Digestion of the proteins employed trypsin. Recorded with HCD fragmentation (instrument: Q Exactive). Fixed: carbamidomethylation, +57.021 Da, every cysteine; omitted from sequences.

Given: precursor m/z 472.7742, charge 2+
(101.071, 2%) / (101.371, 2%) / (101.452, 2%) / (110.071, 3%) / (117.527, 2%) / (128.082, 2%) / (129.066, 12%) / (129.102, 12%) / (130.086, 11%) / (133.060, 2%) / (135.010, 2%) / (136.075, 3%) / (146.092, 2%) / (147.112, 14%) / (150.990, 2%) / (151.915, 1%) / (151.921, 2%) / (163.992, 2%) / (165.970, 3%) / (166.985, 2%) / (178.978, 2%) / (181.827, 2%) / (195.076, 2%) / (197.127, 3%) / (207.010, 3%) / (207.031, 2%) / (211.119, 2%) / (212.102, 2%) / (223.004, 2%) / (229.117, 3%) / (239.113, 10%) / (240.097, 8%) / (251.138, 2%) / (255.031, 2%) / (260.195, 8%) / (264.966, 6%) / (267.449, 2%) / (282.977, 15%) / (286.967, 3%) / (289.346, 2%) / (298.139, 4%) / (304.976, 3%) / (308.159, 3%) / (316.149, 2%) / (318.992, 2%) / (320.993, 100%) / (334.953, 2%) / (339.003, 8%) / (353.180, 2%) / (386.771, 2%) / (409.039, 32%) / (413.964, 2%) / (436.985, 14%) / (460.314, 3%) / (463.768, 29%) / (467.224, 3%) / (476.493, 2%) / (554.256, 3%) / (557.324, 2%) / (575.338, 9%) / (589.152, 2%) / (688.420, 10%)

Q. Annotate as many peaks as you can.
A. 147.112 (y1 +K), 260.195 (y2 +L), 460.314 (y4 +SL), 575.338 (y5 +D), 688.420 (y6 +L), 129.102 (y1-H2O), 130.086 (y1-NH3), 557.324 (y5-H2O), 239.113 (b2-H2O), 240.097 (b2-NH3), 353.180 (b3-NH3), 467.224 (b4-H2O), 554.256 (b5-H2O), 101.071 (a1), 463.768 (parent-H2O++), 298.139 (int(LDS-H2O)), 316.149 (int(LDS))

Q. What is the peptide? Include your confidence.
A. {"QQLDSLLK": "99%"}

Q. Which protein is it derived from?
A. Uncharacterized protein (Bm17251, A0A4E9FUH6), residues 404 to 411; the same sequence is also encoded elsewhere (other genes: 2).

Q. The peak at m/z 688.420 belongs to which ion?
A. The peak at m/z 688.420 is y6: the last 6 residues (LDSLLK), charge 1+.